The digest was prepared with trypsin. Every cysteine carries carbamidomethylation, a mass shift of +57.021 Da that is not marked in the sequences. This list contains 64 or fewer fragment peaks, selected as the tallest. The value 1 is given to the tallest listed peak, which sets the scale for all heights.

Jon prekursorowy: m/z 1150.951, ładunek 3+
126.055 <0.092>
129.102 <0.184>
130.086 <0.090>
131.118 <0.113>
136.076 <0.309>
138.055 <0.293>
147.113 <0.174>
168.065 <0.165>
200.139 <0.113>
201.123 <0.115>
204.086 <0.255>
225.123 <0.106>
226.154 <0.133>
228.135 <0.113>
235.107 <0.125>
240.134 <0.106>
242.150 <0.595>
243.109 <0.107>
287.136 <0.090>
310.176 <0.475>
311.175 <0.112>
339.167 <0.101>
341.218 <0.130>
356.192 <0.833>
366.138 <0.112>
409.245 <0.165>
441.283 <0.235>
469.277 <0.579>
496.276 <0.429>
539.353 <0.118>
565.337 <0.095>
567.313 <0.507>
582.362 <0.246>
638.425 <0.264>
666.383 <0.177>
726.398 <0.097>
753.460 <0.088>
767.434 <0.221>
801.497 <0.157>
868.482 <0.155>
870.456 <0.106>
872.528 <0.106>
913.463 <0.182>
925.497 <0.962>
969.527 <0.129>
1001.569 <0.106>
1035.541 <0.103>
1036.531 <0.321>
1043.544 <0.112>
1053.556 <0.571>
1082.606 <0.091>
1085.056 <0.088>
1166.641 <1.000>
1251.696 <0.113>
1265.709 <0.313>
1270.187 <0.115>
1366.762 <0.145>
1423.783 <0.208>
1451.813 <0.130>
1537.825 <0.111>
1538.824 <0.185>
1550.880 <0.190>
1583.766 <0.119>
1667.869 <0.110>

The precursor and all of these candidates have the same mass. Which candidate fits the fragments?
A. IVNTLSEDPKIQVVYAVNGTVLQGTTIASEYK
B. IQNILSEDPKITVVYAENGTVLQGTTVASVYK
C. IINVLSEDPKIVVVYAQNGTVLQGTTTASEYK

Answer: B (IQNILSEDPKITVVYAENGTVLQGTTVASVYK).

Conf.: almost certain
Fragment assignments:
mz,ion
147.113,y1
310.176,y2
409.245,y3
496.276,y4
567.313,y5
666.383,y6
767.434,y7
868.482,y8
925.497,y9
1053.556,y10
1166.641,y11
1265.709,y12
1366.762,y13
1423.783,y14
1537.825,y15
242.150,b2
356.192,b3
469.277,b4
582.362,b5
913.463,b8
1251.696,b11
1451.813,b13
1550.880,b14
129.102,y1-H2O
130.086,y1-NH3
1035.541,y10-H2O
1036.531,y10-NH3
225.123,b2-NH3
339.167,b3-NH3
565.337,b5-NH3
1085.056,b20-NH3²⁺
441.283,a4
200.139,NI-CO internal
201.123,LS internal
226.154,PK internal
228.135,NI internal
235.107,YA internal
243.109,QN internal
287.136,QGT internal
341.218,NIL internal
539.353,PKITV internal
638.425,PKITVV internal
136.076,Y immonium
1538.824,y15 iso1